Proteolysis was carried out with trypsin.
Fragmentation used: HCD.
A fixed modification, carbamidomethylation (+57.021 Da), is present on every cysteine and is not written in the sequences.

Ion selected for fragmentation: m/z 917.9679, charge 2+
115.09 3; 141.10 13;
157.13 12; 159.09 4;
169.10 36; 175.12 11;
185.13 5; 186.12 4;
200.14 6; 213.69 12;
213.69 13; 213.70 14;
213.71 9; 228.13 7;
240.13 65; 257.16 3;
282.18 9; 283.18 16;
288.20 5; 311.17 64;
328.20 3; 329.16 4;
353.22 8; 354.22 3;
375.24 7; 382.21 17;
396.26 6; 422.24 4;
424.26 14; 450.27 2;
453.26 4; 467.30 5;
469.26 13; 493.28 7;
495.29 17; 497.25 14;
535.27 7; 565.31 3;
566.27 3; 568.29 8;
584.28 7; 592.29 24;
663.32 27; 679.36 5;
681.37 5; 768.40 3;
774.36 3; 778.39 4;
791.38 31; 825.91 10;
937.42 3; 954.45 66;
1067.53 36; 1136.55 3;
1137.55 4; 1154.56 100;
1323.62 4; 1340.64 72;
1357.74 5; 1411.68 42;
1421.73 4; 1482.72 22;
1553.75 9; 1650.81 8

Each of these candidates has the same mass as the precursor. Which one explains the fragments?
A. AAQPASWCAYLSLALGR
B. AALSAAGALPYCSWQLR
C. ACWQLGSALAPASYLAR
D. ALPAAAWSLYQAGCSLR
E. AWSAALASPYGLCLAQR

Answer: D
Number of matched b and y ions: 1 for A, 2 for B, 1 for C, 23 for D and 1 for E.

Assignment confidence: 0.99
Peak assignments:
ion	m/z
int. PA-CO	141.10
a2	157.13
imm W	159.09
int. PA	169.10
y1	175.12
b2	185.13
int. PAA	240.13
b3	282.18
y2	288.20
int. PAAA	311.17
int. AAW	329.16
b4	353.22
y3	375.24
a5	396.26
b5	424.26
a6	467.30
b6	495.29
int. PAAAW	497.25
y4	535.27
int. PAAAWS	584.28
y5	592.29
y6	663.32
b7	681.37
b8	768.40
y7-NH3	774.36
y7	791.38
y15++	825.91
y8-NH3	937.42
y8	954.45
y9	1067.53
y10-H2O	1136.55
y10	1154.56
y11-NH3	1323.62
y11	1340.64
y12	1411.68
y13	1482.72
y14	1553.75
y15	1650.81